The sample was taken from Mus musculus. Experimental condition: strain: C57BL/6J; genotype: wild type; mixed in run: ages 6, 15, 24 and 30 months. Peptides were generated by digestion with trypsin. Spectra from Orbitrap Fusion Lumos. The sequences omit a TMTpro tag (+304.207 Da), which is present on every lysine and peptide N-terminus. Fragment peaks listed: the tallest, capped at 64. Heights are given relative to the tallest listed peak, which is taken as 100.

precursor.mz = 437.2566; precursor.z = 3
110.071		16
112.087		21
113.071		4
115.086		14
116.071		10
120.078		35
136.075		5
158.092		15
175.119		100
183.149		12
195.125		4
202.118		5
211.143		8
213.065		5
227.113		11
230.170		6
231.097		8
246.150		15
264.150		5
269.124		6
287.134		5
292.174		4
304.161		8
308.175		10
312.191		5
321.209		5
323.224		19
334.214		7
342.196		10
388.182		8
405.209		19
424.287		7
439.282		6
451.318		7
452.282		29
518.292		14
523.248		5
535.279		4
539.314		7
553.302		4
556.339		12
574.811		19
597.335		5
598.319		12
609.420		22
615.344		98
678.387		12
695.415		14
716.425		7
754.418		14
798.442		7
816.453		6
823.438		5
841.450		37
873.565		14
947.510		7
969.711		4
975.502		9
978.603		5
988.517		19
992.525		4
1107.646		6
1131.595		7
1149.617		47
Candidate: FSRPLTER
Reliability: very high
Calculated monoisotopic mass: 1308.7475 Da | Error: +0.4 ppm | Bonds covered: 7 of 7 | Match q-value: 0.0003 | Organism: Mus musculus | Residues the ladder does not order: none
Annotated peaks:
110.071		16 [unknown]
112.087		21 [Imm-R-NH3]
113.071		4 [unknown]
115.086		14 [unknown]
116.071		10 [unknown]
120.078		35 [Imm-F]
136.075		5 [unknown]
158.092		15 [y1-NH3]
175.119		100 [y1]
183.149		12 [int. PL-CO]
195.125		4 [unknown]
202.118		5 [unknown]
211.143		8 [int. PL]
213.065		5 [unknown]
227.113		11 [unknown]
230.170		6 [unknown]
231.097		8 [int. TE]
246.150		15 [unknown]
264.150		5 [unknown]
269.124		6 [unknown]
287.134		5 [y2-NH3]
292.174		4 [unknown]
304.161		8 [y2]
308.175		10 [y5++]
312.191		5 [int. PLT]
321.209		5 [unknown]
323.224		19 [unknown]
334.214		7 [unknown]
342.196		10 [unknown]
388.182		8 [y3-NH3]
405.209		19 [y3]
424.287		7 [a1]
439.282		6 [unknown]
451.318		7 [unknown]
452.282		29 [b1]
518.292		14 [y4]
523.248		5 [unknown]
535.279		4 [unknown]
539.314		7 [b2]
553.302		4 [unknown]
556.339		12 [unknown]
574.811		19 [unknown]
597.335		5 [y5-H2O]
598.319		12 [y5-NH3]
609.420		22 [unknown]
615.344		98 [y5]
678.387		12 [b3-NH3]
695.415		14 [b3]
716.425		7 [unknown]
754.418		14 [y6-NH3]
798.442		7 [unknown]
816.453		6 [unknown]
823.438		5 [unknown]
841.450		37 [y7-NH3]
873.565		14 [unknown]
947.510		7 [unknown]
969.711		4 [unknown]
975.502		9 [unknown]
978.603		5 [unknown]
988.517		19 [unknown]
992.525		4 [unknown]
1107.646		6 [unknown]
1131.595		7 [unknown]
1149.617		47 [unknown]